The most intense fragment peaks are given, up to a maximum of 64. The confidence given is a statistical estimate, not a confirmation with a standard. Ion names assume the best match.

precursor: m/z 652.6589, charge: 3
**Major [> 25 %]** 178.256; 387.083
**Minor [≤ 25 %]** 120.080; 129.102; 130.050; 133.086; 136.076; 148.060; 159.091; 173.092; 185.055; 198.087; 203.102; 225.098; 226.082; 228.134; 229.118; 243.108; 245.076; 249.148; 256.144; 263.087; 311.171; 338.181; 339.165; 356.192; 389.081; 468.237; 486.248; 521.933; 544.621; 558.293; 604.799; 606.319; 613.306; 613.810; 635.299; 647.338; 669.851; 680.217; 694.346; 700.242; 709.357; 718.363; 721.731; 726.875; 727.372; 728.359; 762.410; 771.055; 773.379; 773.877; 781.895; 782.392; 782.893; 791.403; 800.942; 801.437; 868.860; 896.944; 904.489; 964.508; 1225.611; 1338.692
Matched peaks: {"148.060": "y1+ +E", "263.087": "y2+ +D", "243.108": "b2+ +QN", "356.192": "b3+ +L", "1225.611": "b10+", "613.306": "b10++", "1338.692": "b11+ +L", "669.851": "b11++", "726.875": "b12++ +N", "130.050": "y1-H2O+", "245.076": "y2-H2O+", "225.098": "b2-H2O+", "226.082": "b2-NH3+", "338.181": "b3-H2O+", "339.165": "b3-NH3+", "604.799": "b10-NH3++", "718.363": "b12-NH3++", "781.895": "b13-H2O++", "782.392": "b13-NH3++", "486.248": "int GYKH", "136.076": "Y immonium", "159.091": "W immonium", "613.810": "b10++ 13C", "727.372": "b12++ 13C", "782.893": "b13-NH3++ 13C"}
First choice: QNLPWGYKHTLNQIDE [strong, 90%]
PTMs: none | Theoretical neutral mass: 1954.9537 Da | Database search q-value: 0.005 | Protein's organism: Homo sapiens | Precursor neutral mass: 1954.955 Da | Residues the ladder does not order: Q1-N2, P4-T10, Q13-I14

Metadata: The sample was taken from Homo sapiens. Experimental condition: material: brain tumor tissue; clinical group: medulloblastoma; extract: HLA class II immunoprecipitation (Tü39 and L243). The analysis was done without digesting the sample with a protease. The measurements used Orbitrap Fusion Lumos as the mass spectrometer and HCD for fragmentation.